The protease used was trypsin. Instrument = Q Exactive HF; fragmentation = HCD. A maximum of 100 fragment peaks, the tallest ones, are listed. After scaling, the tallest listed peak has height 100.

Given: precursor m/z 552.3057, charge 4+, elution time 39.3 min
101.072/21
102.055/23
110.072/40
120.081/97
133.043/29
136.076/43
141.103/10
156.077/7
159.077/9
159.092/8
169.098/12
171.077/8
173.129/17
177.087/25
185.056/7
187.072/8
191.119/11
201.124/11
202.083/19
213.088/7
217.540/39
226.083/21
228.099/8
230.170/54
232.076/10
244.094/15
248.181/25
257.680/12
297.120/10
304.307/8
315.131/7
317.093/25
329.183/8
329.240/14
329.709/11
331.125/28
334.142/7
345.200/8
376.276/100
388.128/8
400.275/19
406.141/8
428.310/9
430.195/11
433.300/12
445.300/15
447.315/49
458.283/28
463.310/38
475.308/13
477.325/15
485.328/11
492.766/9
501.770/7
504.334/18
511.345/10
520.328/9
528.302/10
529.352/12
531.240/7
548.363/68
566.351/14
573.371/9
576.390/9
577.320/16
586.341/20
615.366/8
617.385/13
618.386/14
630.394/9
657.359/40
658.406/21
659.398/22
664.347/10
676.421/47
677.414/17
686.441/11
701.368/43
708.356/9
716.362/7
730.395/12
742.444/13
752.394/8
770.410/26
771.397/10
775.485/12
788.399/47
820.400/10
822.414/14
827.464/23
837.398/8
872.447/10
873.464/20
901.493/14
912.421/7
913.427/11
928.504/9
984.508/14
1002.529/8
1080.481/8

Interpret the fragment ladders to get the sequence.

With m/z 552.3057 and charge 4+, the precursor has a neutral mass of 2205.194 Da.

y series (read from the C-terminus; start 19.018, water plus a proton):
y1 376.276: +357.258 = K(+229.16)
y2 447.315: +71.039 = A
y3 548.363: +101.048 = T
y4 676.421: +128.058 = Q
y5 775.485: +99.064 = V
Gap between the last y ion and the whole peptide (MH+): 1430.72 = a gap that this step does not resolve

In the b series, reading runs from the N-terminus and begins at a proton (1.007):
b1 345.200: +344.193 = D with the terminal +229.16
b2 458.283: +113.083 = L/I
b3 586.341: +128.058 = Q
b4 701.368: +115.027 = D
b5 788.399: +87.031 = S
b6 901.493: +113.094 = L/I
b7 1002.529: +101.036 = T

b 1002.529 plus y 775.485 differs from the neutral mass plus two protons by 429.19 = a gap that this step does not resolve

Putting the steps together: (tmt)-DLQDSLT[429.19 Da]VQTAK(tmt). This is not a full sequence. Any L could be I.

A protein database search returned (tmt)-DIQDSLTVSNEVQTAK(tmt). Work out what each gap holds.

429.19 Da is VSNE, whose residues add up to 429.186.
Total: 2205.189 Da calculated, 2205.194 Da from the precursor.

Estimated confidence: 0.99
Peak identities: {"376.276": "y1", "447.315": "y2", "548.363": "y3", "676.421": "y4", "775.485": "y5", "345.200": "b1", "458.283": "b2", "586.341": "b3", "701.368": "b4", "788.399": "b5", "901.493": "b6", "1002.529": "b7", "658.406": "y4-H2O", "659.398": "y4-NH3", "329.709": "y4-H2O^2", "984.508": "b7-H2O", "329.183": "internal VQT", "331.125": "internal QDS", "430.195": "internal VSNE", "101.072": "Q immonium", "102.055": "E immonium", "230.170": "intact tag"}